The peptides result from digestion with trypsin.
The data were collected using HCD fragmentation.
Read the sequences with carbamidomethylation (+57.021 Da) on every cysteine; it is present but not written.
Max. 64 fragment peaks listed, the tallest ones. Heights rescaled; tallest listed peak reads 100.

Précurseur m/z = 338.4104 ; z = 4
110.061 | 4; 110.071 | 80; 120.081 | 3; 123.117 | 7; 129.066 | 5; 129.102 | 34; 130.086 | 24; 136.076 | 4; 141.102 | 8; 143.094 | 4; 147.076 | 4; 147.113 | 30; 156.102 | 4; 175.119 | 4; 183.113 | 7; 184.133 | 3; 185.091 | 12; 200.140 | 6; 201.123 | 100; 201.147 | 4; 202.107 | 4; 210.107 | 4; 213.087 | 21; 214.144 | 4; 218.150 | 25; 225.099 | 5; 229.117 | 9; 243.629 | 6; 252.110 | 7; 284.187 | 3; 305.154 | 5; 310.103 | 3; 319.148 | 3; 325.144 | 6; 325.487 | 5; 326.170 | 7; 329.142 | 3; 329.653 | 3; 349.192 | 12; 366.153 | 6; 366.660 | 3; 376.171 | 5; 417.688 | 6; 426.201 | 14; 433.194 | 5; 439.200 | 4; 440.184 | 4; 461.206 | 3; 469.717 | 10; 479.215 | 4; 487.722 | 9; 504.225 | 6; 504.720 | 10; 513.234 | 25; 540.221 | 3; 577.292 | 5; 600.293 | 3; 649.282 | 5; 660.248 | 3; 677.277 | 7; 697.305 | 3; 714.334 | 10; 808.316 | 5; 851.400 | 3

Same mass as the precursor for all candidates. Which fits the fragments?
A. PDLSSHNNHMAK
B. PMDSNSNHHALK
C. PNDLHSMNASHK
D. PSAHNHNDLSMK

Choice A (PDLSSHNNHMAK). Matched fragment ions of the b and y series: 15 for A, 1 for B, 1 for C and 2 for D.

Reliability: 99%
Peak assignments: imm. H (110.071); y1-H2O (129.102); y1-NH3 (130.086); y1 (147.113); a2 (185.091); y2-H2O (200.140); y2-NH3 (201.123); b2 (213.087); y2 (218.150); int(SH) (225.099); int(DL) (229.117); y4^2+ (243.629); int(HN) (252.110); b6^2+ (319.148); b3 (326.170); y3 (349.192); int(HNN) (366.153); b7^2+ (376.171); y7-NH3^2+ (417.688); y7^2+ (426.201); b8^2+ (433.194); y8-NH3^2+ (461.206); y8^2+ (469.717); y9-H2O^2+ (504.225); y9-NH3^2+ (504.720); y9^2+ (513.234); y5 (600.293); y6-NH3 (697.305); y6 (714.334); y7 (851.400)